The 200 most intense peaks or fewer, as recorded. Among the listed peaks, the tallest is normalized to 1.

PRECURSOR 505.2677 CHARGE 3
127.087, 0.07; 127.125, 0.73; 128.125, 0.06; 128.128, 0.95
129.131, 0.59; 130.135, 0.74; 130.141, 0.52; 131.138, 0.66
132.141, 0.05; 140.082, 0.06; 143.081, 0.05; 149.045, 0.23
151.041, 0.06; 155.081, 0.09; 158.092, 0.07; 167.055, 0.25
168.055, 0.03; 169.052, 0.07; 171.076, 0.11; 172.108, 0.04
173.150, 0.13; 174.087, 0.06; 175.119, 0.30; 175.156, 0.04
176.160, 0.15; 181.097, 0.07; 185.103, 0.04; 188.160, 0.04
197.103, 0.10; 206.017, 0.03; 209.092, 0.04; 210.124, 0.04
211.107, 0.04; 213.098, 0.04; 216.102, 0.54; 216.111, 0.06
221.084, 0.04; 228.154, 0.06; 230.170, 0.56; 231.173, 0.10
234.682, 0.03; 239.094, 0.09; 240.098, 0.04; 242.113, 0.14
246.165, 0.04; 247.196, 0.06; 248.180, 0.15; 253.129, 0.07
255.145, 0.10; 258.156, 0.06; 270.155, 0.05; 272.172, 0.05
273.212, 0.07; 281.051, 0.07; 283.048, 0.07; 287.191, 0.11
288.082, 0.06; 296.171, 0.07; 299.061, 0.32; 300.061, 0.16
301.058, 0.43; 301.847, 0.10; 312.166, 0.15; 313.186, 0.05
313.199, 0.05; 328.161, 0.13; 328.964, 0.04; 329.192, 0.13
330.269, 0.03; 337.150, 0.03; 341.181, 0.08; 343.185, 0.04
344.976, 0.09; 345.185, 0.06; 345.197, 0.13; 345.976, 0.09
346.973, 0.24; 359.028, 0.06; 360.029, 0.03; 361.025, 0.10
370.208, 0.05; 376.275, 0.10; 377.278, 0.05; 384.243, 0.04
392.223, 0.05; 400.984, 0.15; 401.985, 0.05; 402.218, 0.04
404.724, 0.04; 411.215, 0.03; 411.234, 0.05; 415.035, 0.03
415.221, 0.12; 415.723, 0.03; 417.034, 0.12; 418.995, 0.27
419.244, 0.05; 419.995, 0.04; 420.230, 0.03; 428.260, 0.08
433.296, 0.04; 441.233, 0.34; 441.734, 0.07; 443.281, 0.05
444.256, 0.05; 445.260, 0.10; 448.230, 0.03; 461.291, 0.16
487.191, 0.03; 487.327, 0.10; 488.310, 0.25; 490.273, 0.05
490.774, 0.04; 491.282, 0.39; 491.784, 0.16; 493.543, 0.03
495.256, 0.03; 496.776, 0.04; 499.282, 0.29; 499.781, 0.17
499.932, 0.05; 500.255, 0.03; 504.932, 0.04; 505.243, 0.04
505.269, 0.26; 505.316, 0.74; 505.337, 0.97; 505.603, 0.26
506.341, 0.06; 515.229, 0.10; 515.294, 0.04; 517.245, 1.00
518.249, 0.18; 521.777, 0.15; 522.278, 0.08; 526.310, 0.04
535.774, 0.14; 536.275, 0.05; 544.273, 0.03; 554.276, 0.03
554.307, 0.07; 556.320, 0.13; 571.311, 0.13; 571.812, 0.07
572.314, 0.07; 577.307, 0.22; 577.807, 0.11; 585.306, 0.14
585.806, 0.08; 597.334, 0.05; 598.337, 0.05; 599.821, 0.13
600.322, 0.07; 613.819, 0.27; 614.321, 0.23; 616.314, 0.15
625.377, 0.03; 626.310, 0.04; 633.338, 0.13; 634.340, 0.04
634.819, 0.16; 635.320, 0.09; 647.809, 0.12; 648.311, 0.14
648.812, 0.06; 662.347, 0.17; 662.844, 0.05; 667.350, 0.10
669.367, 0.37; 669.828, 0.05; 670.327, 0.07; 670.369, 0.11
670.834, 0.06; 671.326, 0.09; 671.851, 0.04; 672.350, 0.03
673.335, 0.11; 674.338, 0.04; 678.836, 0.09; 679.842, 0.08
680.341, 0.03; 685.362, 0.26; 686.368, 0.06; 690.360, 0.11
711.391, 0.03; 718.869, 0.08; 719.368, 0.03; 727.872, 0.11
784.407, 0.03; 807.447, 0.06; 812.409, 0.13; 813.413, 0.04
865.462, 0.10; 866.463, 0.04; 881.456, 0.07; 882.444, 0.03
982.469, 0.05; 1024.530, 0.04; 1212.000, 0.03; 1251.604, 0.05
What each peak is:
m/z 127.125: tag reporter
m/z 128.125: tag reporter
m/z 128.128: tag reporter
m/z 129.131: tag reporter
m/z 130.135: tag reporter
m/z 130.141: tag reporter
m/z 131.138: tag reporter
m/z 132.141: tag reporter iso1
m/z 158.092: y_1-NH3
m/z 175.119: y_1
m/z 230.170: intact tag
m/z 231.173: intact tag iso1
m/z 242.113: internal P(+15.99)GA
m/z 270.155: y_2-H2O
m/z 313.199: internal VGR
m/z 328.161: y_3-NH3
m/z 341.181: internal P(+15.99)GAV
m/z 343.185: y_7^2
m/z 345.185: y_3
m/z 345.197: b_1
m/z 402.218: b_2
m/z 415.221: b_6^2
m/z 415.723: b_6^2 iso1
m/z 441.233: y_9-NH3^2
m/z 441.734: y_9-NH3^2 iso1
m/z 444.256: y_4
m/z 499.282: y_10^2
m/z 499.781: y_10^2 iso1
m/z 500.255: b_8^2
m/z 505.269: parent^3
m/z 505.603: parent^3 iso1
m/z 515.294: y_5
m/z 517.245: b_3
m/z 518.249: b_3 iso1
m/z 535.774: b_9^2
m/z 536.275: b_9^2 iso1
m/z 585.306: b_10^2
m/z 585.806: b_10^2 iso1
m/z 613.819: b_11^2
m/z 614.321: b_11^2 iso1
m/z 616.314: b_4
m/z 673.335: b_5
m/z 674.338: b_5 iso1
m/z 685.362: y_7
m/z 686.368: y_7 iso1
m/z 812.409: b_6-NH3
m/z 813.413: b_6-NH3 iso1
m/z 881.456: y_9-NH3
m/z 982.469: b_8-NH3
Assignment: (+229.16)-DGDVGRP(+15.99)GAVGP(+15.99)R
Assignment confidence: fair, 75%
Precursor neutral mass: 1512.781 Da

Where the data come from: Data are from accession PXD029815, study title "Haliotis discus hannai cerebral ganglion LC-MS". Species of origin: Haliotis discus hannai. The sample: run type: fraction series; material: cerebral ganglion; time of day: 00:00 (group D) and 12:00 (group L) mixed in TMT set. Proteolysis was carried out with trypsin. Recorded with HCD fragmentation (instrument: LTQ FT).